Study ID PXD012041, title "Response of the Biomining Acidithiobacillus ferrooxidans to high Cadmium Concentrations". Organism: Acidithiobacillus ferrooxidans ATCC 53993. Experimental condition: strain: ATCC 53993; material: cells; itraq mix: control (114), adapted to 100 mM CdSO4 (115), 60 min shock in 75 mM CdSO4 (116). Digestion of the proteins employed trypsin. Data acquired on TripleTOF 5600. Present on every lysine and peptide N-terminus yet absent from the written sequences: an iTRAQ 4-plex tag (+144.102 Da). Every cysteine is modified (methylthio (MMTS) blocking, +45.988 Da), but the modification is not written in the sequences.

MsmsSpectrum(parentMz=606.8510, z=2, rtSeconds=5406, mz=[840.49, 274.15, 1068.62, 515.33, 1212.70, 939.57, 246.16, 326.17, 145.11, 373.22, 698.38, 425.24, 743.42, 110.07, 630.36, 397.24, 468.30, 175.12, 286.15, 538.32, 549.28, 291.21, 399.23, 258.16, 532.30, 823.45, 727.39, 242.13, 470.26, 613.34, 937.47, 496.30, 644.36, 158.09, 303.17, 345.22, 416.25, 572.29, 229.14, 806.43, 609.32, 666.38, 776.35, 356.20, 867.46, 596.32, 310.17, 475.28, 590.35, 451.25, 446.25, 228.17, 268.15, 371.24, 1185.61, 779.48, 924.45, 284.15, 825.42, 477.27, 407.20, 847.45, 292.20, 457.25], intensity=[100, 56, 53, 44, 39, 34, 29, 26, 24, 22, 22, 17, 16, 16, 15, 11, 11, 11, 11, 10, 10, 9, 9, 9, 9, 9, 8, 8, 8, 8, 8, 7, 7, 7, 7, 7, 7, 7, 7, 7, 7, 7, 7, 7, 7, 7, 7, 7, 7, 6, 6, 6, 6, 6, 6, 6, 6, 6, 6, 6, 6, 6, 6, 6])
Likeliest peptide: EVPLDVLQR (almost certain)
Modifications: only the fixed ones
Calculated monoisotopic mass: 1211.6996 Da
Precursor error: -10.0 ppm
Share of listed intensity explained: 55%
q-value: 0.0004
Taxon: Acidithiobacillus ferrooxidans
Observed mass: 1211.687 Da
Residues the ladder does not order: P3-L4, V6-L7
Matched peaks: 145.11 tag ion, 158.09 y1-17, 175.12 y1, 246.16 a1, 274.15 b1, 286.15 y2-17, 303.17 y2, 326.17 internal PLD, 345.22 a2, 373.22 b2, 399.23 y3-17, 425.24 internal VPLD, 515.33 y4, 630.36 y5, 698.38 b5, 840.49 y7, 939.57 y8, 1212.70 precursor